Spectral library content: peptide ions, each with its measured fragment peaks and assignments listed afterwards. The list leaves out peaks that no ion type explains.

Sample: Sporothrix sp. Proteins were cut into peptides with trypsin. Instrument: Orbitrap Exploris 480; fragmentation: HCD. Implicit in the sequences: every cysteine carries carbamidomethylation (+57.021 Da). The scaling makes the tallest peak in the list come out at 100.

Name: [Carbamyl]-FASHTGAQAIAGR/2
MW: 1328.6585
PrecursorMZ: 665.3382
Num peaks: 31
120.081 26 F immonium
158.092 6 y1-17
163.087 14 a1
175.119 31 y1
191.082 19 b1
197.104 7 int SH-28
225.099 17 int SH
230.114 8 int TGA
232.141 7 y2
239.115 7 int HT
262.119 14 b2
303.178 16 y3
468.202 6 b4-18
482.261 30 y10-18^2
486.205 7 b4
487.300 11 y5
491.266 29 y10^2
525.776 18 y11-18^2
534.783 19 y11^2
561.295 10 y12-18^2
570.304 12 y12^2
587.255 7 b5
615.361 12 y6
656.335 13 prec-18^2
656.831 14 prec-17^2
686.396 10 y7
743.417 78 y8
826.459 8 y9-18
844.464 100 y9
981.522 25 y10
1068.554 17 y11
Chance of being right: 0.90

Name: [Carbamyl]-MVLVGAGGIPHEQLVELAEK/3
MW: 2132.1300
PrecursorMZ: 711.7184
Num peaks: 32
129.102 19 y1-18
130.086 9 y1-17
147.059 20 a1
147.113 19 y1
175.054 75 b1
185.165 17 int VL-28
213.160 10 int VL
228.135 6 int VGA
235.119 13 int PH
243.109 12 int GAGG
246.127 5 a2
258.144 8 y2-18
270.181 7 int LVG
274.122 100 b2
276.157 8 y2
347.193 10 y3
387.206 45 b3
460.278 8 y4
486.279 8 b4
589.322 8 y5
598.318 14 y10^2
605.306 5 int PHEQL
646.847 49 y11^2
704.373 7 int PHEQLV
760.412 6 y14^2
824.442 20 y16^2
873.973 8 y17^2
874.482 9 y17^2 M+1
929.531 6 y8
1058.577 11 y9
1195.629 6 y10
1292.687 43 y11
Chance of being right: 0.90